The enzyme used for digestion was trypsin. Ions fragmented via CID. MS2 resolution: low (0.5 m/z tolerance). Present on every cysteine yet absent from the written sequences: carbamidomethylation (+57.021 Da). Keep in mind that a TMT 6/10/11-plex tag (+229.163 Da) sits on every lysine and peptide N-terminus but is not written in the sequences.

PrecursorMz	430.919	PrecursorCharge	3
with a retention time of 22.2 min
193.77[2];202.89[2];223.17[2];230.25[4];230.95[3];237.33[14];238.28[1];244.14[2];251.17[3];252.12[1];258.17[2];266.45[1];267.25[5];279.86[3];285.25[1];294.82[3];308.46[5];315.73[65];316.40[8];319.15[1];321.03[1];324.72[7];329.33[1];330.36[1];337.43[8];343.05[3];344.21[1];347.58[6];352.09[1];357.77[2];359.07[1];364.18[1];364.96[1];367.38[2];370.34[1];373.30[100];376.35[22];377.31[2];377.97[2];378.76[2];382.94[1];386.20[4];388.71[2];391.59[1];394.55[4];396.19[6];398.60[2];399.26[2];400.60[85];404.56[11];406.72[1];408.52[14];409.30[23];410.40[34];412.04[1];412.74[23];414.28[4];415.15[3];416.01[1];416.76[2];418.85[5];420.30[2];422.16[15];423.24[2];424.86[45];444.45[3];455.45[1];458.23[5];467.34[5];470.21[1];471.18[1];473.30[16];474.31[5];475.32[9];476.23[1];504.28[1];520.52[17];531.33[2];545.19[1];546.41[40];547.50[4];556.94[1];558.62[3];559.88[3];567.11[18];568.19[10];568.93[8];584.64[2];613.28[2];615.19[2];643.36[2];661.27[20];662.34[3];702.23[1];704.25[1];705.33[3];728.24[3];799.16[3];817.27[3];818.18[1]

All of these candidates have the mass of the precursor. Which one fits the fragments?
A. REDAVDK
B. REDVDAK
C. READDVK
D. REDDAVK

D; REDDAVK.

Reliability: 98%
Peak labels: 373.30: b4 2+ | 315.73: b3 2+ | 424.86: parent-H2O 3+ | 546.41: y3 | 376.35: y1 | 661.27: y4 | 408.52: b5 2+ | 475.32: y2 | 547.50: y3 iso1 | 386.20: b1 | 662.34: y4 iso1 | 388.71: y5 2+ | 377.31: y1 iso1 | 476.23: y2 iso1